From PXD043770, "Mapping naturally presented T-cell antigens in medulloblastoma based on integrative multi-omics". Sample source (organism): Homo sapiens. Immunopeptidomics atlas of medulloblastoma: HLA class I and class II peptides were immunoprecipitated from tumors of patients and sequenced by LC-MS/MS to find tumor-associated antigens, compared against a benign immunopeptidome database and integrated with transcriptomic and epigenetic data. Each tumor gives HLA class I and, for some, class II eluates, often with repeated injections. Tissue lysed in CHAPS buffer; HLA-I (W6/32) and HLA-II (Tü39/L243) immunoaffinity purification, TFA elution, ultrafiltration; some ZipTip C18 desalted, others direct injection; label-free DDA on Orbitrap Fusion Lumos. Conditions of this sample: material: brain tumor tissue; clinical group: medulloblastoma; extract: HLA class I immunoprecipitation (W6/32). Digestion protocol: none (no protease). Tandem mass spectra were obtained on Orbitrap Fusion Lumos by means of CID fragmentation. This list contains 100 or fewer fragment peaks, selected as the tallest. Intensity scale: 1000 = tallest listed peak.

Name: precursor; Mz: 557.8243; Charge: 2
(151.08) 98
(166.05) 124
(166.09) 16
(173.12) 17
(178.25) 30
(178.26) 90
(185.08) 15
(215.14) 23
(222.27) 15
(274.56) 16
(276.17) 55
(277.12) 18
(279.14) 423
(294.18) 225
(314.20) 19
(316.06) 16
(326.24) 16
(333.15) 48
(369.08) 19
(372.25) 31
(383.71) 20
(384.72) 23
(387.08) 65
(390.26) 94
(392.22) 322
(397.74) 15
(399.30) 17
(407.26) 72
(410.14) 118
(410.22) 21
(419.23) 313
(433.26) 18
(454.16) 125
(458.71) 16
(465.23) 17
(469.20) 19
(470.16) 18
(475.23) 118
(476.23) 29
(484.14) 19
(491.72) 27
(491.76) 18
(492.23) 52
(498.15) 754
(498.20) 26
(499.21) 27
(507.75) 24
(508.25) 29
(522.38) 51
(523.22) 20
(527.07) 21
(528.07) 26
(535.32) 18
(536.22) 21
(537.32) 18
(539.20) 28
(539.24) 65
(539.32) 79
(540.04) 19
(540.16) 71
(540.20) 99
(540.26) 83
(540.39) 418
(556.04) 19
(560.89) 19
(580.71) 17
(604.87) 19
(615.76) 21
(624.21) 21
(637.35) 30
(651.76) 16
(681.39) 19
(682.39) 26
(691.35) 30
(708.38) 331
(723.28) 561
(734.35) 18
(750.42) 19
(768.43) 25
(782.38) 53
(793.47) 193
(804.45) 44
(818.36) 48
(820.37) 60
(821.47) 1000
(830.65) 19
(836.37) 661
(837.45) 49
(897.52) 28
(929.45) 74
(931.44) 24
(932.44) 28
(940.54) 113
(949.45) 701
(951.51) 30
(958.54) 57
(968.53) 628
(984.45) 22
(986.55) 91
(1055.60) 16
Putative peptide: RLYFGALFK, probability 99%
Theoretical neutral mass: 1113.6335 Da
Intensity explained: 29%
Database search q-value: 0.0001
Protein's organism: Homo sapiens
Observed mass: 1113.634 Da
Peak labels: y2 at 294.18; y3 at 407.26; y5 at 535.32; y6 at 682.39; y8 at 958.54; b3 at 433.26; b5 at 637.35; b6 at 708.38; b7 at 821.47; b8 at 968.53; y2-H2O at 276.17; b6-NH3 at 691.35; b7-NH3 at 804.45; b8-NH3 at 951.51; a7 at 793.47; a8 at 940.54